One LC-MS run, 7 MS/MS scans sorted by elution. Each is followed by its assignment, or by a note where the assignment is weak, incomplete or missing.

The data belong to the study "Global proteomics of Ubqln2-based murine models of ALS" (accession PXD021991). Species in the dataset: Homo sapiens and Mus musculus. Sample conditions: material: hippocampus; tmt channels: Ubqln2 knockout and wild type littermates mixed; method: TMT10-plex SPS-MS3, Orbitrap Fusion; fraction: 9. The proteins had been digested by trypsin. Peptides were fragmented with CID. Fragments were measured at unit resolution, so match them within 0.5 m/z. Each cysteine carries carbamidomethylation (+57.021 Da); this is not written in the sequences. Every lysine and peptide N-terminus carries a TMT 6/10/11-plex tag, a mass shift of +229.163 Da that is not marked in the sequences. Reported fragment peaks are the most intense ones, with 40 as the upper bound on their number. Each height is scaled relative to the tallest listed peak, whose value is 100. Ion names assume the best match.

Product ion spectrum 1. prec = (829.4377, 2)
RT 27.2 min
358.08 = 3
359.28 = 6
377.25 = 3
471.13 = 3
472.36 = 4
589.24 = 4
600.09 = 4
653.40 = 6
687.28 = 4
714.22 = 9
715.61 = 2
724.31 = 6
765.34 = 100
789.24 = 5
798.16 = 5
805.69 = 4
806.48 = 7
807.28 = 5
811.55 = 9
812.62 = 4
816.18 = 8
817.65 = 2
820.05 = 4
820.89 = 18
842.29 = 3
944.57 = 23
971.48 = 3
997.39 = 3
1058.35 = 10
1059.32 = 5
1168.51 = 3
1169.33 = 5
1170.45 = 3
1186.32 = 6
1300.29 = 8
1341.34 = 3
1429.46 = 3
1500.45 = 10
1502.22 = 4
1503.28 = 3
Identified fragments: 359.28 [b1] | 471.13 [y5-H2O] | 687.28 [b4] | 714.22 [y7] | 798.16 [b5-H2O] | 816.18 [b5] | 842.29 [y8] | 944.57 [b6] | 971.48 [y9] | 1058.35 [y10] | 1059.32 [y10 13C] | 1168.51 [y11-H2O] | 1186.32 [y11] | 1341.34 [b10]
First choice: Q(+0.98)LQSEQPQTAAAR
Posterior probability: 95%
Other possibilities: -

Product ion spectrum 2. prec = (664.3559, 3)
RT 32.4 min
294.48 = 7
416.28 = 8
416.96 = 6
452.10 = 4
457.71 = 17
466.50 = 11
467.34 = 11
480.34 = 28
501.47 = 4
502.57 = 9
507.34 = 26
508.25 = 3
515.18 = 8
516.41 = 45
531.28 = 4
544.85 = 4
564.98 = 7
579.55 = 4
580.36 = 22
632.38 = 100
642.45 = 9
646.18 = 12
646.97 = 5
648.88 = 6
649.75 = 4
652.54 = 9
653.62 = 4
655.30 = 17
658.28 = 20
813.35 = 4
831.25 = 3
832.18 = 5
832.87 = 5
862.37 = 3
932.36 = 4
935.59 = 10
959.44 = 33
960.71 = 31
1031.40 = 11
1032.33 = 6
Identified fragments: 480.34 [y9++] | 507.34 [b8-H2O++] | 515.18 [y5-NH3] | 516.41 [b8++] | 642.45 [y6-H2O] | 862.37 [y8] | 932.36 [b7] | 959.44 [y9] | 1031.40 [b8] | 1032.33 [b8 13C]
First choice: RSDSAVSVPTTQANATR as its M+1 isotope
Posterior probability: 45%
Other possibilities: -

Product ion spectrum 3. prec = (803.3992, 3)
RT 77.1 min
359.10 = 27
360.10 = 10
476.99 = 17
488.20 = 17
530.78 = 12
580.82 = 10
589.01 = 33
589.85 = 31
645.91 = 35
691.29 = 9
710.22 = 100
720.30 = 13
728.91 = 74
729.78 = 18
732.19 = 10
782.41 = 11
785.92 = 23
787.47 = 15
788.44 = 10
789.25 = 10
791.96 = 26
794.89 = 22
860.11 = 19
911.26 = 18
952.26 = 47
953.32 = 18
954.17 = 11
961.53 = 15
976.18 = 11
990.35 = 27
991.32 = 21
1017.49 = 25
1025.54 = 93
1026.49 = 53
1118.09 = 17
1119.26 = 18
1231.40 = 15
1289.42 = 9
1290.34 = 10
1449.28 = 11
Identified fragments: 359.10 [y3] | 476.99 [b6++] | 488.20 [y4] | 589.01 [y5] | 645.91 [b9++] | 691.29 [b4-H2O] | 710.22 [b10++] | 728.91 [y12++] | 785.92 [y13++] | 860.11 [b12++] | 952.26 [b6] | 953.32 [b6 13C] | 990.35 [y8] | 991.32 [y8 13C] | 1025.54 [b15++] | 1231.40 [y10] | 1290.34 [b9]
First choice: NHLDQ(+0.98)NPQLQWNTTEPSR
Posterior probability: 35%
Other possibilities: N(+0.98)HLDQNPQLQWNTTEPSR (30%); NHLDQN(+0.98)PQLQWNTTEPSR (25%)

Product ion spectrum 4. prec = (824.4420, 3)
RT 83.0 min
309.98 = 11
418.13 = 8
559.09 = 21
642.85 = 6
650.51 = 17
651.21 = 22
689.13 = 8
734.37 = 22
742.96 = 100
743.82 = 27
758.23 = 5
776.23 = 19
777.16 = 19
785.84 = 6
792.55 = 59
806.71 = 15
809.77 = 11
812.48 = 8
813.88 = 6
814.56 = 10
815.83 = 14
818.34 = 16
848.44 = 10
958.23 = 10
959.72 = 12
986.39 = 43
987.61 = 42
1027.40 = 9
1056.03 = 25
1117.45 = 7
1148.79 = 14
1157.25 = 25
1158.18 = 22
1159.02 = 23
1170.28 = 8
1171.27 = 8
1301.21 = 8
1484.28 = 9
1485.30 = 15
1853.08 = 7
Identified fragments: 309.98 [y3++] | 418.13 [b2] | 559.09 [y8++] | 651.21 [y10++] | 689.13 [b5] | 734.37 [y4] | 742.96 [y12++] | 758.23 [b6-H2O] | 776.23 [b6] | 809.77 [b15-H2O++ or b15-NH3++] | 848.44 [y14++] | 986.39 [b8] | 1027.40 [y18++] | 1056.03 [y19++] | 1148.79 [b19++] | 1170.28 [b10]
First choice: MGPSSSPIPSPSPSPTDSKR as its M+1 isotope
Posterior probability: 99%
Other possibilities: -

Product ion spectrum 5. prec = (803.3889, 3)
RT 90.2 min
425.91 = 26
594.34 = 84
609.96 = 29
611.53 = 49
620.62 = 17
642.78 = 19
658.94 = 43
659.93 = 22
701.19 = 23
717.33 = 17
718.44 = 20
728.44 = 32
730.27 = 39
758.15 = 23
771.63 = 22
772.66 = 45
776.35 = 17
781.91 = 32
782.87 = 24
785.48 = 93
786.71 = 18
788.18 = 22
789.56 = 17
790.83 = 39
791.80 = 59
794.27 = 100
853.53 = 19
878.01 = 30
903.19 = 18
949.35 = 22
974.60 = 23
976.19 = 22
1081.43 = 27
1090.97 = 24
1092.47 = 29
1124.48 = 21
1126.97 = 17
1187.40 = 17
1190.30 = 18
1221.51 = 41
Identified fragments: 658.94 [b11++] | 730.27 [y11++] | 949.35 [b8] | 974.60 [b16++] | 976.19 [y7] | 1190.30 [y9]
First choice: GPPPTNGVMHVDECVEFHR as its M+1 isotope
Posterior probability: 40%
Other possibilities: -

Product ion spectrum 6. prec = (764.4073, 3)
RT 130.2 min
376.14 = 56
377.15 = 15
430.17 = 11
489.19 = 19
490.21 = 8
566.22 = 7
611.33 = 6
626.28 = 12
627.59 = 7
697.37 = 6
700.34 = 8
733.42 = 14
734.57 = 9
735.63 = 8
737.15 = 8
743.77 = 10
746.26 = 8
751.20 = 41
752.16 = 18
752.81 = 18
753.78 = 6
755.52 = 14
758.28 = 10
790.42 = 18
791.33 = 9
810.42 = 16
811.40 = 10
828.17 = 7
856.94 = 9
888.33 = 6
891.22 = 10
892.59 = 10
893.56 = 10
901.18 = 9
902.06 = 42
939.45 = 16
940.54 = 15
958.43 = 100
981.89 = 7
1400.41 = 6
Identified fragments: 376.14 [y1] | 377.15 [y1 13C] | 430.17 [b2] | 489.19 [y2] | 490.21 [y2 13C] | 566.22 [y8-H2O++] | 626.28 [b4] | 697.37 [b5] | 700.34 [b11++] | 733.42 [y4] | 734.57 [y4 13C] | 751.20 [b12++] | 758.28 [precursor-H2O+++] | 790.42 [y5] | 791.33 [y5 13C] | 810.42 [b6] | 811.40 [b6 13C] | 892.59 [b15-H2O++] | 901.18 [b15++] | 939.45 [b7] | 958.43 [b16++]
First choice: SLPVALESDEETGDELK as its M+1 isotope
Posterior probability: 99%
Other possibilities: -

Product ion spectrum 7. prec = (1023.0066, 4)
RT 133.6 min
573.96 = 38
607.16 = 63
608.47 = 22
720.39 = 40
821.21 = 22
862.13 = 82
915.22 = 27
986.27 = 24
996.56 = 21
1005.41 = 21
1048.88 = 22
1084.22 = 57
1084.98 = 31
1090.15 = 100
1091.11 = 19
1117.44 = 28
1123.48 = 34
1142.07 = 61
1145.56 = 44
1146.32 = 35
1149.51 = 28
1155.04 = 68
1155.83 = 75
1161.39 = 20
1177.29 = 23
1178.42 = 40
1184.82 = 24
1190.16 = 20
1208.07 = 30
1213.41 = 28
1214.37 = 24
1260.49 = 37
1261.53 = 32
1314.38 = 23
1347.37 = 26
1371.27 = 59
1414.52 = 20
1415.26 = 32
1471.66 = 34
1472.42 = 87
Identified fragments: 607.16 [y4] | 720.39 [y5] | 821.21 [y6] | 862.13 [b11++] | 996.56 [y18++] | 1048.88 [b15++] | 1084.22 [b16++] | 1142.07 [b17++] | 1145.56 [y9] | 1177.29 [b18++] | 1260.49 [y10] | 1261.53 [y10 13C] | 1314.38 [b21++] | 1347.37 [y11] | 1371.27 [b22++] | 1414.52 [b23++] | 1472.42 [b24++]
First choice: STSENKEEDMLSGTEADAGCGLSDPNLTLSSGK as its M+1 isotope
Posterior probability: 90%
Other possibilities: -